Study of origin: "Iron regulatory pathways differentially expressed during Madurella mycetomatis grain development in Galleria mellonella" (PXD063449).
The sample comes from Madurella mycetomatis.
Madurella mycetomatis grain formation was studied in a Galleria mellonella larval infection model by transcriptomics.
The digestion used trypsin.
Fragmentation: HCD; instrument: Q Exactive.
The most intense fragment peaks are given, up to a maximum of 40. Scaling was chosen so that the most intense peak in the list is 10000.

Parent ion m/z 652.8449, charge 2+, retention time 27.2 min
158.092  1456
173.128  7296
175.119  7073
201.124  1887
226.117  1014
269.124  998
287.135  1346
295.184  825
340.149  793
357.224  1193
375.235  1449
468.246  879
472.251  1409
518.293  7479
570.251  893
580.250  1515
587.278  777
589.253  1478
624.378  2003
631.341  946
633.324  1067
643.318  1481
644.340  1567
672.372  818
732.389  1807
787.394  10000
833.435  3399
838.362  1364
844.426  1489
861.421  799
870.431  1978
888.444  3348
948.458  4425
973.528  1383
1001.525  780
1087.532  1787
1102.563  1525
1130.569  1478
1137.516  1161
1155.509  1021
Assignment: SLRDTVDTIER 99%
Molecular formula: C53H93N17O21
Calculated mass: 1303.6732 Da
Precursor error: +1.6 ppm
Explained intensity: 72%
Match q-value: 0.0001
Taxon: Madurella mycetomatis
Precursor neutral mass: 1303.675 Da
Stretches of unproven order: S1-L2
Identified fragments:
158.092  1456 y(1)-NH3
173.128  7296 a(2)
175.119  7073 y(1)
201.124  1887 b(2)
226.117  1014 n/a
269.124  998 n/a
287.135  1346 y(2)-NH3
295.184  825 n/a
340.149  793 n/a
357.224  1193 b(3)
375.235  1449 n/a
468.246  879 n/a
472.251  1409 b(4)
518.293  7479 y(4)
570.251  893 n/a
580.250  1515 n/a
587.278  777 n/a
589.253  1478 n/a
624.378  2003 n/a
631.341  946 n/a
633.324  1067 y(5)
643.318  1481 n/a
644.340  1567 n/a
672.372  818 b(6)
732.389  1807 y(6)
787.394  10000 b(7)
833.435  3399 y(7)
838.362  1364 n/a
844.426  1489 n/a
861.421  799 n/a
870.431  1978 b(8)-H2O
888.444  3348 b(8)
948.458  4425 y(8)
973.528  1383 a(9)
1001.525  780 b(9)
1087.532  1787 y(9)-NH3
1102.563  1525 n/a
1130.569  1478 b(10)
1137.516  1161 n/a
1155.509  1021 n/a